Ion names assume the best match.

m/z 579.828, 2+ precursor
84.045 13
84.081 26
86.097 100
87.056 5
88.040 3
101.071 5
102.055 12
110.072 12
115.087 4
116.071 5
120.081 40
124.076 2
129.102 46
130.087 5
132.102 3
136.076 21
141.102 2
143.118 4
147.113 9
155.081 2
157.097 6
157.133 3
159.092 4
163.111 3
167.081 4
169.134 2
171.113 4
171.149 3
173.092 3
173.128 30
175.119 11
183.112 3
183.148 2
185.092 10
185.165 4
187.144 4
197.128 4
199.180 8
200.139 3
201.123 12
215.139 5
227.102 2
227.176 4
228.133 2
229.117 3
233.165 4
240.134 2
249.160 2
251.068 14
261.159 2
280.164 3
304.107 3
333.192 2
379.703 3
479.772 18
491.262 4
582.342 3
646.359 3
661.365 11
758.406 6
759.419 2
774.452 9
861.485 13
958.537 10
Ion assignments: 147.113 y(1) | 333.192 y(2) | 491.262 y(4) | 661.365 y(6) | 774.452 y(7) | 861.485 y(8) | 958.537 y(9) | 479.772 y(9)^2 | 201.123 b(2) | 129.102 y(1)-H2O | 130.087 y(1)-NH3 | 183.112 b(2)-H2O | 280.164 b(3)-H2O | 173.128 a(2) | 143.118 internal-LG-CO | 157.097 internal-PS-CO | 167.081 internal-PS-H2O | 171.113 internal-LG | 185.092 internal-PS | 228.133 internal-GLG | 84.081 immonium K-NH3 | 86.097 immonium L/I | 159.092 immonium W
Candidate peptides:
* SIPSLGLGTWK (confidence 0.99)
Modified residues: none
Formula: C54H87N13O15
Calculated monoisotopic mass: 1157.6445 Da
Intensity explained: 59%
Precursor neutral mass: 1157.641 Da
Residues whose order the peaks leave open: S1-I2, G6-L7, G8-T9

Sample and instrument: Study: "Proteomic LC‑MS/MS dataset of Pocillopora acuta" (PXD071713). Sample species: Pocillopora acuta. Recorded for this sample: material: whole larvae (pool of 10); time: planula larva. Protease used: trypsin. Precursors were fragmented using HCD; instrument: Q Exactive HF.